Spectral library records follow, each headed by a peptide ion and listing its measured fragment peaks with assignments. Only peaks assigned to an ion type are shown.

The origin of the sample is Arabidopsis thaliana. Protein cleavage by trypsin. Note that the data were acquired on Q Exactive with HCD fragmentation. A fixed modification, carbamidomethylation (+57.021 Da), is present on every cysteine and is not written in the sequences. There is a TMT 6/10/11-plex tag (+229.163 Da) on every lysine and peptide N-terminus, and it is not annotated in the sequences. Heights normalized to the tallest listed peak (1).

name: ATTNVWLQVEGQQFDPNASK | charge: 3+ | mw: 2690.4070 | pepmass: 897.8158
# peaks
(745.451,1.000) y(5)
(716.424,0.873) b(5)
(902.506,0.453) b(6)
(159.094,0.451) imm. W
(617.355,0.332) b(4)
(1015.593,0.284) b(7)
(860.480,0.205) y(6)
(463.315,0.197) y(2)
(688.429,0.174) a(5)
(1143.654,0.172) b(8)
(230.173,0.172) intact tag
(1007.549,0.153) y(7)
(376.280,0.149) y(1)
(534.353,0.141) y(3)
(242.153,0.098) internal LQ
(648.397,0.093) y(4)
(297.124,0.079) internal EGQ-H2O
(186.090,0.075) internal GQ
(874.507,0.070) a(6)
(373.230,0.064) y(5)²⁺
(212.106,0.059) internal PN
(1242.718,0.053) b(9)
(300.174,0.048) internal WL
(314.152,0.048) internal GQQ
(503.308,0.042) b(3)
(200.143,0.039) internal QV-CO
(283.145,0.039) internal PNA
(428.235,0.039) internal WLQ
(229.122,0.038) internal VE
(301.213,0.037) b(1)
(391.168,0.035) internal QFD
(1118.586,0.033) y(8)-NH3
(1371.766,0.031) b(10)
(120.083,0.030) imm. F
(315.136,0.030) internal EGQ
(1449.751,0.029) y(11)
(272.180,0.028) internal WL-CO
(727.438,0.027) y(5)-H2O
(228.138,0.026) internal QV
(631.369,0.026) y(4)-NH3
(599.348,0.025) b(4)-H2O
(357.183,0.024) internal QVE
(201.127,0.023) internal VE-CO
(341.224,0.022) internal LQV
(402.259,0.022) b(2)
(589.357,0.021) a(4)
(987.605,0.019) a(7)
(339.172,0.019) internal QVE-H2O
(414.207,0.018) internal QVEG
(1115.665,0.017) a(8)
(1428.797,0.017) b(11)
(257.129,0.016) internal QQ
(184.111,0.015) internal PN-CO
(273.215,0.014) a(1)
END
Probability: 99%

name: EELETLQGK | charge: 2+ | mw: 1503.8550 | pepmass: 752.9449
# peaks
(230.174,1.000) intact tag
(488.261,0.235) b(2)
(433.306,0.232) y(2)
(376.281,0.222) y(1)
(561.367,0.210) y(3)
(730.401,0.202) b(4)
(359.218,0.182) b(1)
(831.446,0.171) b(5)
(775.500,0.141) y(5)
(904.543,0.113) y(6)
(1072.582,0.106) b(7)
(1017.613,0.102) y(7)
(674.454,0.100) y(4)
(601.348,0.097) b(3)
(776.490,0.096) y(5)+i
(743.946,0.096) prec-H2O²⁺
(744.430,0.090) prec-NH3²⁺
(331.222,0.083) a(1)
(813.444,0.081) b(5)-H2O
(1073.602,0.073) b(7)+i
(573.358,0.068) a(3)
(1146.667,0.065) y(8)
(926.513,0.065) b(6)-H2O
(460.270,0.047) a(2)
END
Probability: 99%

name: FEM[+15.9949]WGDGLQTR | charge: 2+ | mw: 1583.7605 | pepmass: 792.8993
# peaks
(230.173,1.000) intact tag
(574.338,0.606) y(5)
(175.122,0.301) y(1)
(349.248,0.230) a(1)
(506.288,0.225) b(2)
(377.241,0.225) b(1)
(760.909,0.163) prec-CH4SO²⁺
(259.144,0.120) y(2)-NH3
(947.464,0.120) b(6)-CH4SO
(478.294,0.103) a(2)
(589.328,0.092) b(3)-CH4SO
(158.095,0.081) y(1)-NH3
(932.482,0.079) y(8)
(1015.524,0.075) y(9)-CH4SO
(1004.479,0.074) b(7)-CH4SO
(746.394,0.069) y(7)
(276.171,0.060) y(2)
(1144.546,0.059) y(10)-CH4SO
(387.204,0.057) y(3)-NH3
(1117.577,0.055) b(8)-CH4SO
(775.405,0.052) b(4)-CH4SO
(776.420,0.051) b(4)-CH4SO+i
(120.083,0.045) imm. F
(915.457,0.043) y(8)-NH3
(556.319,0.042) y(5)-H2O
(653.334,0.042) b(3)
END
Probability: 99%